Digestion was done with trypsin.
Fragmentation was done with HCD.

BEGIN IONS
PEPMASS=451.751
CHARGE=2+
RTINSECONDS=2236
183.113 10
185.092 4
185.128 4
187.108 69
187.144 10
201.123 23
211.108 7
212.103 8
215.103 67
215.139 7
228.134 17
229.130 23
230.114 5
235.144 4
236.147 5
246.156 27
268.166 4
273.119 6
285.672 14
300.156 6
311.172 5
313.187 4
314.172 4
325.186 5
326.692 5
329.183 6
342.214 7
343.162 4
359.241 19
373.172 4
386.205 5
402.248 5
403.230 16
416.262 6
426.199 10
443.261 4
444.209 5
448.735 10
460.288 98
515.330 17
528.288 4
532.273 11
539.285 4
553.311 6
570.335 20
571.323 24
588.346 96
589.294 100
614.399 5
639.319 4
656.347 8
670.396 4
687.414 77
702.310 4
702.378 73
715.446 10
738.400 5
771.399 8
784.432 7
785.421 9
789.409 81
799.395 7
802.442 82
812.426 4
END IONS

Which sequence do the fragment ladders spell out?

Neutral mass 901.487 Da (precursor m/z 451.751, 2+).

The y-ion series, read from the C-terminus, with a start of 19.018 (water plus a proton):
y? 403.230: +384.212 = a gap that this step does not resolve
y? 532.273: +129.043 = E
y? 589.294: +57.021 = G
y? 702.378: +113.084 = L/I
y? 789.409: +87.031 = S
MH+ - last y ion: 113.09 = L/I

What the steps support is LSLGE<gap 384.212>; they leave the rest open. Each L may be isoleucine.

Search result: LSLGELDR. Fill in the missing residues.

The gap of 384.212 is LDR, calculated 384.212.
Total: 901.487 Da calculated, 901.487 Da from the precursor.

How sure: 99%
Matched peaks:
183.113  b2-H2O+
201.123  b2+
273.119  y2-NH3+
300.156  int LGE
386.205  y3-NH3+
403.230  y3+
532.273  y4+
589.294  y5+
702.378  y6+
771.399  y7-H2O+
789.409  y7+